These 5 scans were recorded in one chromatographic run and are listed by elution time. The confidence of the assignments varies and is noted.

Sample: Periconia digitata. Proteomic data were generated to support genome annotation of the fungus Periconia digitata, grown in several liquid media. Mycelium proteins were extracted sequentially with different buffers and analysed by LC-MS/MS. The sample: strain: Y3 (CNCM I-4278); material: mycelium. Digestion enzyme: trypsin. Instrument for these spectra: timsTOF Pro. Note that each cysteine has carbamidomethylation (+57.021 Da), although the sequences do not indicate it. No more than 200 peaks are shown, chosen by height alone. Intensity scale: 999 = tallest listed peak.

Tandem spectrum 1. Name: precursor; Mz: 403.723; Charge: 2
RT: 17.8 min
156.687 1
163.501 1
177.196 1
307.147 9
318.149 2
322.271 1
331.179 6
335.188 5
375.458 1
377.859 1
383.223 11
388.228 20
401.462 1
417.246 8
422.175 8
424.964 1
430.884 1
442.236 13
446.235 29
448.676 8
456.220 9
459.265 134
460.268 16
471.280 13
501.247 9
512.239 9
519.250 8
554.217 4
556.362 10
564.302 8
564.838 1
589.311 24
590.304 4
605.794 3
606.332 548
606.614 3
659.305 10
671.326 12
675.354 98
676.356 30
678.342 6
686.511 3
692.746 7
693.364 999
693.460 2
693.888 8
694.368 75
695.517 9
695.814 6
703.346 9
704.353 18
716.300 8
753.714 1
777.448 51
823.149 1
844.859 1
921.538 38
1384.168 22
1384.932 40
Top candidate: ISFANVR (0.95)
Theoretical neutral mass: 805.4446 Da
Explained intensity: 82%
Bond coverage: 4 of 6
Protein match: C-1-tetrahydrofolate synthase, cytoplasmic (PDIGIT_LOCUS15398, A0A9W4UXH0)
Position in protein: 477-483
Residues the ladder does not order: N5-R7
Peak labels: y6 = 693.364; y5 = 606.332; y4 = 459.265; y6-H2O = 675.354; y6 isotope = 694.368; y6-H2O isotope = 676.356; y5-NH3 = 589.311; y3 = 388.228; y4 isotope = 460.268; y4-NH3 = 442.236

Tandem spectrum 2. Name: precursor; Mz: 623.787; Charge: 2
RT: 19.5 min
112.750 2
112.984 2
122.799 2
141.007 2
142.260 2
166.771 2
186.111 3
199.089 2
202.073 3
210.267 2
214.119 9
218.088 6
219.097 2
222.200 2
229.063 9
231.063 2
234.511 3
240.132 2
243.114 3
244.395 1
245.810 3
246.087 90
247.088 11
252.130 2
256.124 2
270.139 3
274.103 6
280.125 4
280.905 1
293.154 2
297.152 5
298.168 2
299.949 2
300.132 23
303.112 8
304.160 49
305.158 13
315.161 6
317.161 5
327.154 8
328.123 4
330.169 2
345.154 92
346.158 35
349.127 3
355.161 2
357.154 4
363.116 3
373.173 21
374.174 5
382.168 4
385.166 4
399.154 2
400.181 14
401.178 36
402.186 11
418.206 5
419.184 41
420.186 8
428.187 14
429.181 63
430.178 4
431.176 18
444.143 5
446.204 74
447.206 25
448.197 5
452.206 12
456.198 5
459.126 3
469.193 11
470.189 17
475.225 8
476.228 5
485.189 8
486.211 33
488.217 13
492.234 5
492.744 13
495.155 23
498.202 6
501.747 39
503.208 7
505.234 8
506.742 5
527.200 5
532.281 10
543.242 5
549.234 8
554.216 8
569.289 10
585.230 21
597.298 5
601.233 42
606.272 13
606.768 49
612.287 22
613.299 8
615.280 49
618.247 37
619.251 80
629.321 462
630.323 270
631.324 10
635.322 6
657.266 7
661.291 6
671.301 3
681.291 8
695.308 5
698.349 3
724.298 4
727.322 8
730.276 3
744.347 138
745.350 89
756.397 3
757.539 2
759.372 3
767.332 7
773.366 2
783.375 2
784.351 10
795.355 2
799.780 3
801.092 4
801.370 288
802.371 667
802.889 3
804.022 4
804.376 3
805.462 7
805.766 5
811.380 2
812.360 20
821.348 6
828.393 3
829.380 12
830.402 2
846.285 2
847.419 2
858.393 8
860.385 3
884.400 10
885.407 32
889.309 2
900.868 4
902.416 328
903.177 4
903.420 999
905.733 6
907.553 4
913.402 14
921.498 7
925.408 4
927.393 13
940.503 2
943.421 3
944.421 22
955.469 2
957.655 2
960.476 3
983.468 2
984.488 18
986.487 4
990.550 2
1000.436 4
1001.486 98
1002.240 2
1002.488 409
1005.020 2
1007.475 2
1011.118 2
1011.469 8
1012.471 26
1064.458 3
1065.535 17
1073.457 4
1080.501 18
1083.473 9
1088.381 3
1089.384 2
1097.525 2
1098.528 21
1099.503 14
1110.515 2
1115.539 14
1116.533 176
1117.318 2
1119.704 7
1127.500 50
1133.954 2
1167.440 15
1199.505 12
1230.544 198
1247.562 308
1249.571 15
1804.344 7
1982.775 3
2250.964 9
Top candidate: no confident match

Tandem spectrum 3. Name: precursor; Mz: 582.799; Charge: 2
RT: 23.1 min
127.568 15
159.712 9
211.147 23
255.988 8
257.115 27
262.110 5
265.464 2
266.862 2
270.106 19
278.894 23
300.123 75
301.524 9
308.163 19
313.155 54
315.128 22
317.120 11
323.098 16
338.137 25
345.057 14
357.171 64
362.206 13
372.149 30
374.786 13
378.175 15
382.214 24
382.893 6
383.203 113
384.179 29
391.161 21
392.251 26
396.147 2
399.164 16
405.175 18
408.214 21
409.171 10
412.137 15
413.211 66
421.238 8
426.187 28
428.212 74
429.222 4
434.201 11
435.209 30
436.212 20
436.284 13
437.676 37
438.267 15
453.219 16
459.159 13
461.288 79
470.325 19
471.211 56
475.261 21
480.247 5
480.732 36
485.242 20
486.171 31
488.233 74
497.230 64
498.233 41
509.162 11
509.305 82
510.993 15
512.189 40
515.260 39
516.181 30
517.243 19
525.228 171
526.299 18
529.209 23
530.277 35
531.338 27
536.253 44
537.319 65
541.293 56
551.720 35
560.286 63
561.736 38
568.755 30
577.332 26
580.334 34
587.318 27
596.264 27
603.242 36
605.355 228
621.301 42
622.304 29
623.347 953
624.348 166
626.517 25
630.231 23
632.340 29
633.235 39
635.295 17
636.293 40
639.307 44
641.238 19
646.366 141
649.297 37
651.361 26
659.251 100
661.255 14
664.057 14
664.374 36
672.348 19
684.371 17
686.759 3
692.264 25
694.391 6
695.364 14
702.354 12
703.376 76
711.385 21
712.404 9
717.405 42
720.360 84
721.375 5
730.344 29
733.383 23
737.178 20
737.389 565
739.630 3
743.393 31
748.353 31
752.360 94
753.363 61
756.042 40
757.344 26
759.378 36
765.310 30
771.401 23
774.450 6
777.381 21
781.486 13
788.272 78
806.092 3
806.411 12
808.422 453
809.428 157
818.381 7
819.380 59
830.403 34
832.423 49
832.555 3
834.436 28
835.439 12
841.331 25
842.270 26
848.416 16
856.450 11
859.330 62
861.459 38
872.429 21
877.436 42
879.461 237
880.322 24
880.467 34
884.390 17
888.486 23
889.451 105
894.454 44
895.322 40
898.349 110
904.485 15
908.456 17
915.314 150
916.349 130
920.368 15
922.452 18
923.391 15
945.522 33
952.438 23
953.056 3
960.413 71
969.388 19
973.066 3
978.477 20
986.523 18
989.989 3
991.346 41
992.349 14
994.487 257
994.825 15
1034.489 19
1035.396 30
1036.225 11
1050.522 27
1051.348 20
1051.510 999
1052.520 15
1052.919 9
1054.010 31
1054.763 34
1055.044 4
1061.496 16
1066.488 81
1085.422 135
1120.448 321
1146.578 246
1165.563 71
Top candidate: unidentified

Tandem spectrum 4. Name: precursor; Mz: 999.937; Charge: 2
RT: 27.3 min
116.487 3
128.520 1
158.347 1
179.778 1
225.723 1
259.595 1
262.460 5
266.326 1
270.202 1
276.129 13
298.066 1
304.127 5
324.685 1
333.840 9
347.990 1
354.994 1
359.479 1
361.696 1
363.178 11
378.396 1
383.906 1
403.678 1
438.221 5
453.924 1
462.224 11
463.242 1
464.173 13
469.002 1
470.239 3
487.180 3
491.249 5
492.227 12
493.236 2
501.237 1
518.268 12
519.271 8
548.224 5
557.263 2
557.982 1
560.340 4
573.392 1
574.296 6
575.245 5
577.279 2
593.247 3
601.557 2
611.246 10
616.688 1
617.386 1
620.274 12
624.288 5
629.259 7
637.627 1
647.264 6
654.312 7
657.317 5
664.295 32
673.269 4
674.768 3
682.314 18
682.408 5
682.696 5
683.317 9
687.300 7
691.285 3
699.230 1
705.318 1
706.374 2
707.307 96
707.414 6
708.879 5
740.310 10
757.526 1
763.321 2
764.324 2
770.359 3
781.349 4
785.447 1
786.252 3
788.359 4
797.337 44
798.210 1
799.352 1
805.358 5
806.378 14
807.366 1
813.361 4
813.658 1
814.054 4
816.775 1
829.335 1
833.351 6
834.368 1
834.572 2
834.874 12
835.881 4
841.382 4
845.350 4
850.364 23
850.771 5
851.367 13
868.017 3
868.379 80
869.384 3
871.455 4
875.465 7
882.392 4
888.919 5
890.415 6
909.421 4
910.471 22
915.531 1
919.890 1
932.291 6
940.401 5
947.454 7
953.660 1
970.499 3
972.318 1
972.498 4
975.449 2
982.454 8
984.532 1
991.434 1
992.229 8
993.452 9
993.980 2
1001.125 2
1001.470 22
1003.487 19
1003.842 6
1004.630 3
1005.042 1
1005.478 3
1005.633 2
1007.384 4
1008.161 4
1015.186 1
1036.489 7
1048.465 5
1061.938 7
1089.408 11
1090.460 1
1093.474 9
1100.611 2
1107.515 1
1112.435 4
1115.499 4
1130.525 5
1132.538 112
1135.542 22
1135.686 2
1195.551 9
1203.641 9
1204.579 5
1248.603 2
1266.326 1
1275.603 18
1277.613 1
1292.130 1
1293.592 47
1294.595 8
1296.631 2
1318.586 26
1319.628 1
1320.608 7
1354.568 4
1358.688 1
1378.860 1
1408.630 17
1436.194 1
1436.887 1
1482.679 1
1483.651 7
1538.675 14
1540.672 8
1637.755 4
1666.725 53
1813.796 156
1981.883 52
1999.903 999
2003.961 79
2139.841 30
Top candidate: unassigned

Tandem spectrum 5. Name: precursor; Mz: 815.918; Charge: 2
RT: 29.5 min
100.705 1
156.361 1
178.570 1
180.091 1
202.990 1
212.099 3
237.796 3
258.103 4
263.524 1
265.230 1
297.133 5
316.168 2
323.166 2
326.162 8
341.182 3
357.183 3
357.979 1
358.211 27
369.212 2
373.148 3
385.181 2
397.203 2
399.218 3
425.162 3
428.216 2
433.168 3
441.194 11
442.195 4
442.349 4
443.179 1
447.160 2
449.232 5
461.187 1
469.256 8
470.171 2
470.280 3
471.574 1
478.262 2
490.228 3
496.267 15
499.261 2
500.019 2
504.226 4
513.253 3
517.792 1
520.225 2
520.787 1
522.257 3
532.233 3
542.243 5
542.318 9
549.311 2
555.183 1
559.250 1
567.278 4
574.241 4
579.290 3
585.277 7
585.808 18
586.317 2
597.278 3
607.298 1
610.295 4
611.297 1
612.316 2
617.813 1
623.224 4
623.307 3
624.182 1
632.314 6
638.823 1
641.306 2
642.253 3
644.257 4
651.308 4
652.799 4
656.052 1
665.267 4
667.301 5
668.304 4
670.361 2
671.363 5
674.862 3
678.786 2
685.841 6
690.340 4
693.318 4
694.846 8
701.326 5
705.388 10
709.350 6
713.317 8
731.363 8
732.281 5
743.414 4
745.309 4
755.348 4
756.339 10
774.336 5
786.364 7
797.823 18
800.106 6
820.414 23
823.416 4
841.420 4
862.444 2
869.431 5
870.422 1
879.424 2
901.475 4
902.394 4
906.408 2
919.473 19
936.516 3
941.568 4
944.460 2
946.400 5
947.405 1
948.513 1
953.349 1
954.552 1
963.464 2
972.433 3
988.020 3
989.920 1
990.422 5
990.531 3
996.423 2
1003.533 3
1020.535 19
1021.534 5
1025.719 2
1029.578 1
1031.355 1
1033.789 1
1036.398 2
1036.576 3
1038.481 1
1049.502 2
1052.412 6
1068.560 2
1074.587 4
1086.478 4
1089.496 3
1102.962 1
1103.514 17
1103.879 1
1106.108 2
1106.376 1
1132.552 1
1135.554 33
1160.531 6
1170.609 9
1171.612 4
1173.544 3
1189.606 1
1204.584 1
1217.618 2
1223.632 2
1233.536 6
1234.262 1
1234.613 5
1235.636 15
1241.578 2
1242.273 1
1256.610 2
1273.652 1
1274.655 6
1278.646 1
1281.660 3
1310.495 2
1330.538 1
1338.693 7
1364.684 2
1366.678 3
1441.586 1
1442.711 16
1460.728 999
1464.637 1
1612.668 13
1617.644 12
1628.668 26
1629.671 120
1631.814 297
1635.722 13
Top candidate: unknown